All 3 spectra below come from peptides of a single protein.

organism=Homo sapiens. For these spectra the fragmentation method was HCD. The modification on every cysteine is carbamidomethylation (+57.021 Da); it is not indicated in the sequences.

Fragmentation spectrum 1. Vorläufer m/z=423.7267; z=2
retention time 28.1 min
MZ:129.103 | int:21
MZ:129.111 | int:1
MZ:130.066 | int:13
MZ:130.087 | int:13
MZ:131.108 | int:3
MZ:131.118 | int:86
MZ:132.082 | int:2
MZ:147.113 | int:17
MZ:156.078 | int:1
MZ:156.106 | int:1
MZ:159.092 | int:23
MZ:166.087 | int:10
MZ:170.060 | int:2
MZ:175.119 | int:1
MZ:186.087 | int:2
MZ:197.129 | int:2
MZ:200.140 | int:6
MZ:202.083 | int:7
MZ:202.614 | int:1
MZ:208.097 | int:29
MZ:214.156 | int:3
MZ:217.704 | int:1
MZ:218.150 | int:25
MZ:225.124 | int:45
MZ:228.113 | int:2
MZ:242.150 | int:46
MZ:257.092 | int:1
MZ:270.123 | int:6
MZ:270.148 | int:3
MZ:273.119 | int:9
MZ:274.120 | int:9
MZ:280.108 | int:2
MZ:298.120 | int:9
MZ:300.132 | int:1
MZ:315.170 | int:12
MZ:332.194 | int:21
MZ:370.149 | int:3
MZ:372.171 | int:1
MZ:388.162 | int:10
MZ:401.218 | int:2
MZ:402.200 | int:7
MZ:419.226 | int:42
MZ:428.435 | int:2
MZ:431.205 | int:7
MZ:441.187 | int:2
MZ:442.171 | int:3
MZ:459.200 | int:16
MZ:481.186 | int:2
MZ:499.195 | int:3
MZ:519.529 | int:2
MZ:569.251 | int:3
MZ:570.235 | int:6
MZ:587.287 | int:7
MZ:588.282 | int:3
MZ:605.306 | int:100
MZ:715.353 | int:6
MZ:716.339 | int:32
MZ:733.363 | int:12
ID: IQWSNAK, 99%
Peaks accounted for:
MZ:129.103 | int:21 | ann:y1-H2O+
MZ:129.111 | int:1 | ann:none
MZ:130.066 | int:13 | ann:none
MZ:130.087 | int:13 | ann:y1-NH3+
MZ:131.108 | int:3 | ann:none
MZ:131.118 | int:86 | ann:none
MZ:132.082 | int:2 | ann:none
MZ:147.113 | int:17 | ann:y1+
MZ:156.078 | int:1 | ann:none
MZ:156.106 | int:1 | ann:none
MZ:159.092 | int:23 | ann:imm W
MZ:166.087 | int:10 | ann:none
MZ:170.060 | int:2 | ann:none
MZ:175.119 | int:1 | ann:none
MZ:186.087 | int:2 | ann:internal NA
MZ:197.129 | int:2 | ann:none
MZ:200.140 | int:6 | ann:y2-H2O+
MZ:202.083 | int:7 | ann:internal SN
MZ:202.614 | int:1 | ann:none
MZ:208.097 | int:29 | ann:none
MZ:214.156 | int:3 | ann:a2+
MZ:217.704 | int:1 | ann:none
MZ:218.150 | int:25 | ann:y2+
MZ:225.124 | int:45 | ann:b2-NH3+
MZ:228.113 | int:2 | ann:none
MZ:242.150 | int:46 | ann:b2+
MZ:257.092 | int:1 | ann:none
MZ:270.123 | int:6 | ann:none
MZ:270.148 | int:3 | ann:none
MZ:273.119 | int:9 | ann:internal SNA
MZ:274.120 | int:9 | ann:internal WS
MZ:280.108 | int:2 | ann:none
MZ:298.120 | int:9 | ann:none
MZ:300.132 | int:1 | ann:none
MZ:315.170 | int:12 | ann:y3-NH3+
MZ:332.194 | int:21 | ann:y3+
MZ:370.149 | int:3 | ann:internal WSN-H2O
MZ:372.171 | int:1 | ann:none
MZ:388.162 | int:10 | ann:internal WSN
MZ:401.218 | int:2 | ann:y4-H2O+
MZ:402.200 | int:7 | ann:y4-NH3+
MZ:419.226 | int:42 | ann:y4+
MZ:428.435 | int:2 | ann:none
MZ:431.205 | int:7 | ann:none
MZ:441.187 | int:2 | ann:none
MZ:442.171 | int:3 | ann:none
MZ:459.200 | int:16 | ann:internal WSNA
MZ:481.186 | int:2 | ann:none
MZ:499.195 | int:3 | ann:none
MZ:519.529 | int:2 | ann:none
MZ:569.251 | int:3 | ann:none
MZ:570.235 | int:6 | ann:none
MZ:587.287 | int:7 | ann:none
MZ:588.282 | int:3 | ann:y5-NH3+
MZ:605.306 | int:100 | ann:y5+
MZ:715.353 | int:6 | ann:y6-H2O+
MZ:716.339 | int:32 | ann:y6-NH3+
MZ:733.363 | int:12 | ann:y6+

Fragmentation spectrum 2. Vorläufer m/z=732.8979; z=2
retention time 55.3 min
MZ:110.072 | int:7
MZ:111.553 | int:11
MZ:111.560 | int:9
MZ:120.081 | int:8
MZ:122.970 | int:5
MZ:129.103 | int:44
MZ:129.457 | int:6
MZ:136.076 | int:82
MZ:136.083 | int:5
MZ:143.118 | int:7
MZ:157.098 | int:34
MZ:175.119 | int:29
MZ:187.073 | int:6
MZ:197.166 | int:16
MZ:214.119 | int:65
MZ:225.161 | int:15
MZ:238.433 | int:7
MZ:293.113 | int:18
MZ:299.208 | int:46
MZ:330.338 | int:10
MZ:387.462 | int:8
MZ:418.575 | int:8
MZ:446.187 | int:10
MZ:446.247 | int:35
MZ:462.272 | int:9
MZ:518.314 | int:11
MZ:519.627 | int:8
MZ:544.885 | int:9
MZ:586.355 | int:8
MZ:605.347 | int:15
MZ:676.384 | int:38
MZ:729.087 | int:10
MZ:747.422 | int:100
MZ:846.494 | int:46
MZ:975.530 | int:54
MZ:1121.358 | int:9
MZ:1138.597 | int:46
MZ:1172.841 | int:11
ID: GVGLYEVAASVIMR, 99%
Peaks accounted for:
MZ:110.072 | int:7 | ann:none
MZ:111.553 | int:11 | ann:none
MZ:111.560 | int:9 | ann:none
MZ:120.081 | int:8 | ann:none
MZ:122.970 | int:5 | ann:none
MZ:129.103 | int:44 | ann:a2+
MZ:129.457 | int:6 | ann:none
MZ:136.076 | int:82 | ann:imm Y
MZ:136.083 | int:5 | ann:none
MZ:143.118 | int:7 | ann:none
MZ:157.098 | int:34 | ann:b2+
MZ:175.119 | int:29 | ann:y1+
MZ:187.073 | int:6 | ann:none
MZ:197.166 | int:16 | ann:none
MZ:214.119 | int:65 | ann:b3+
MZ:225.161 | int:15 | ann:none
MZ:238.433 | int:7 | ann:none
MZ:293.113 | int:18 | ann:internal YE
MZ:299.208 | int:46 | ann:none
MZ:330.338 | int:10 | ann:none
MZ:387.462 | int:8 | ann:none
MZ:418.575 | int:8 | ann:none
MZ:446.187 | int:10 | ann:none
MZ:446.247 | int:35 | ann:none
MZ:462.272 | int:9 | ann:none
MZ:518.314 | int:11 | ann:y4+
MZ:519.627 | int:8 | ann:none
MZ:544.885 | int:9 | ann:none
MZ:586.355 | int:8 | ann:none
MZ:605.347 | int:15 | ann:y5+
MZ:676.384 | int:38 | ann:y6+
MZ:729.087 | int:10 | ann:none
MZ:747.422 | int:100 | ann:y7+
MZ:846.494 | int:46 | ann:y8+
MZ:975.530 | int:54 | ann:y9+
MZ:1121.358 | int:9 | ann:none
MZ:1138.597 | int:46 | ann:y10+
MZ:1172.841 | int:11 | ann:none

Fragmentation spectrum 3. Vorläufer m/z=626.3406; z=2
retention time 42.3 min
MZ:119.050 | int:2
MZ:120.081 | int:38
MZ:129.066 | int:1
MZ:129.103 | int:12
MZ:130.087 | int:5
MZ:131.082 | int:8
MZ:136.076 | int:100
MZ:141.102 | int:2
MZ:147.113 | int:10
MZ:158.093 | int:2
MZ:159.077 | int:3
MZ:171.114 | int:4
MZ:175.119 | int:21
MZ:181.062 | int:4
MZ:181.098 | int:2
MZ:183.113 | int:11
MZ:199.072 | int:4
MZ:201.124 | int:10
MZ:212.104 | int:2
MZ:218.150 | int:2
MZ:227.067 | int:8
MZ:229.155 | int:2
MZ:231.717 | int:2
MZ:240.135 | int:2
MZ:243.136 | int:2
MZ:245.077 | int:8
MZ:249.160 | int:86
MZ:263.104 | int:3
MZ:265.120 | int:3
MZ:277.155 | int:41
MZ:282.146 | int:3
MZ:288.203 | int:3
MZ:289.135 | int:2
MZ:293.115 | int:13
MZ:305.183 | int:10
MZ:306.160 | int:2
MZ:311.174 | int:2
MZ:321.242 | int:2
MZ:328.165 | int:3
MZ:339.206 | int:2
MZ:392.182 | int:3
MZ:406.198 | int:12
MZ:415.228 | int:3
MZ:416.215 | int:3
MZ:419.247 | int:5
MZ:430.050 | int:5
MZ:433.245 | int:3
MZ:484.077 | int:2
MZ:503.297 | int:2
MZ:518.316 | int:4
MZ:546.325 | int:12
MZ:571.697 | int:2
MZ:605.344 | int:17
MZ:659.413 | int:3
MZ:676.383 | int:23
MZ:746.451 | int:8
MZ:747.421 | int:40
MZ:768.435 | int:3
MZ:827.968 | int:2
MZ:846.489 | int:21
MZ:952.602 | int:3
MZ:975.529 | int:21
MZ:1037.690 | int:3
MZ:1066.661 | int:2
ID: LYEVAASVIMR, 99%
Peaks accounted for:
MZ:119.050 | int:2 | ann:none
MZ:120.081 | int:38 | ann:none
MZ:129.066 | int:1 | ann:none
MZ:129.103 | int:12 | ann:none
MZ:130.087 | int:5 | ann:none
MZ:131.082 | int:8 | ann:internal AS-CO
MZ:136.076 | int:100 | ann:imm Y
MZ:141.102 | int:2 | ann:none
MZ:147.113 | int:10 | ann:none
MZ:158.093 | int:2 | ann:y1-NH3+
MZ:159.077 | int:3 | ann:internal AS
MZ:171.114 | int:4 | ann:internal VA
MZ:175.119 | int:21 | ann:y1+
MZ:181.062 | int:4 | ann:none
MZ:181.098 | int:2 | ann:none
MZ:183.113 | int:11 | ann:none
MZ:199.072 | int:4 | ann:none
MZ:201.124 | int:10 | ann:none
MZ:212.104 | int:2 | ann:none
MZ:218.150 | int:2 | ann:none
MZ:227.067 | int:8 | ann:none
MZ:229.155 | int:2 | ann:none
MZ:231.717 | int:2 | ann:none
MZ:240.135 | int:2 | ann:none
MZ:243.136 | int:2 | ann:none
MZ:245.077 | int:8 | ann:none
MZ:249.160 | int:86 | ann:a2+
MZ:263.104 | int:3 | ann:none
MZ:265.120 | int:3 | ann:internal YE-CO
MZ:277.155 | int:41 | ann:b2+
MZ:282.146 | int:3 | ann:none
MZ:288.203 | int:3 | ann:none
MZ:289.135 | int:2 | ann:y2-NH3+
MZ:293.115 | int:13 | ann:internal YE
MZ:305.183 | int:10 | ann:none
MZ:306.160 | int:2 | ann:y2+
MZ:311.174 | int:2 | ann:none
MZ:321.242 | int:2 | ann:none
MZ:328.165 | int:3 | ann:none
MZ:339.206 | int:2 | ann:none
MZ:392.182 | int:3 | ann:internal YEV
MZ:406.198 | int:12 | ann:b3+
MZ:415.228 | int:3 | ann:none
MZ:416.215 | int:3 | ann:none
MZ:419.247 | int:5 | ann:y3+
MZ:430.050 | int:5 | ann:none
MZ:433.245 | int:3 | ann:none
MZ:484.077 | int:2 | ann:none
MZ:503.297 | int:2 | ann:none
MZ:518.316 | int:4 | ann:y4+
MZ:546.325 | int:12 | ann:none
MZ:571.697 | int:2 | ann:none
MZ:605.344 | int:17 | ann:y5+
MZ:659.413 | int:3 | ann:none
MZ:676.383 | int:23 | ann:y6+
MZ:746.451 | int:8 | ann:none
MZ:747.421 | int:40 | ann:y7+
MZ:768.435 | int:3 | ann:none
MZ:827.968 | int:2 | ann:none
MZ:846.489 | int:21 | ann:y8+
MZ:952.602 | int:3 | ann:none
MZ:975.529 | int:21 | ann:y9+
MZ:1037.690 | int:3 | ann:none
MZ:1066.661 | int:2 | ann:none

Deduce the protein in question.
Butyrophilin subfamily 3 member A2 (BTN3A2, P78410).

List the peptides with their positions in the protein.
IQWSNAK (177-183), GVGLYEVAASVIMR (198-211), LYEVAASVIMR (201-211).

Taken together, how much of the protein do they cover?
Of the 334 residues in the protein, the peptides cover 21, or 6%.